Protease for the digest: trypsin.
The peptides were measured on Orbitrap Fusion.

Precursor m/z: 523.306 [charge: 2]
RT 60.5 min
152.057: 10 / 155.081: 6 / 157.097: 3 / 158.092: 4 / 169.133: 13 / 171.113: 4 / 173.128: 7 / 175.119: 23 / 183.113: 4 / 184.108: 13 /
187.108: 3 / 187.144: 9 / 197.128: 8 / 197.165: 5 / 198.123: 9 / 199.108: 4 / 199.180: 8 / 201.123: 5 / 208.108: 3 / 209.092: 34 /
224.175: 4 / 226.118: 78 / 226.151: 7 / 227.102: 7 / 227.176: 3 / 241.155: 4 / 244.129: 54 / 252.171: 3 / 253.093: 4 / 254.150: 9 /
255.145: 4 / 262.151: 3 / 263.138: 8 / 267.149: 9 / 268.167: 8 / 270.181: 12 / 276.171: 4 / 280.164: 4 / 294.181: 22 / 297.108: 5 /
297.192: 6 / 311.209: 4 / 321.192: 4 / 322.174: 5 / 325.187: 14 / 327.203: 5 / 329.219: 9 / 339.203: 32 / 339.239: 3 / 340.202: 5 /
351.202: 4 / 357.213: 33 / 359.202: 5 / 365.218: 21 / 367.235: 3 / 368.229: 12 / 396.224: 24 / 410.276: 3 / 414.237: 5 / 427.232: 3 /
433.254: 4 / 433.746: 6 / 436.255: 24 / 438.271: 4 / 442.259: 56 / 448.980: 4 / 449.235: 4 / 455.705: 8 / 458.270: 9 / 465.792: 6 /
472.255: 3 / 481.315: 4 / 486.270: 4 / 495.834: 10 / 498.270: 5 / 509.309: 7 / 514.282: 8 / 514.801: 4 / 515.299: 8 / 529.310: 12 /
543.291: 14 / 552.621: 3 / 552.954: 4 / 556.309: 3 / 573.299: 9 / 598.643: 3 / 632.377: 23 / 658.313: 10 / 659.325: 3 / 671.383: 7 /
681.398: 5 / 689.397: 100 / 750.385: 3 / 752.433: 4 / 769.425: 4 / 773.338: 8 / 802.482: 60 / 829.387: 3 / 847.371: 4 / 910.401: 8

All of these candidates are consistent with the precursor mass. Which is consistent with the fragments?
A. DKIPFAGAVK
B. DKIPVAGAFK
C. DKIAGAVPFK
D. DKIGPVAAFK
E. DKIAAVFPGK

Answer: D
Count of matched b and y ions: 5 for A, 9 for B, 8 for C, 13 for D and 5 for E.

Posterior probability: 99%
Peak assignments: 294.181 = y2, 365.218 = y3, 436.255 = y4, 268.167 = y5²⁺, 632.377 = y6, 689.397 = y7, 802.482 = y8, 465.792 = y9²⁺, 244.129 = b2, 357.213 = b3, 414.237 = b4, 681.398 = b7, 752.433 = b8, 276.171 = y2-H2O, 226.118 = b2-H2O, 227.102 = b2-NH3, 339.203 = b3-H2O, 396.224 = b4-H2O, 329.219 = a3, 155.081 = int GP, 169.133 = int PV-CO, 171.113 = int IG, 197.128 = int PV, 254.150 = int GPV, 325.187 = int GPVA, 367.235 = int IGPV, 486.270 = int PVAAF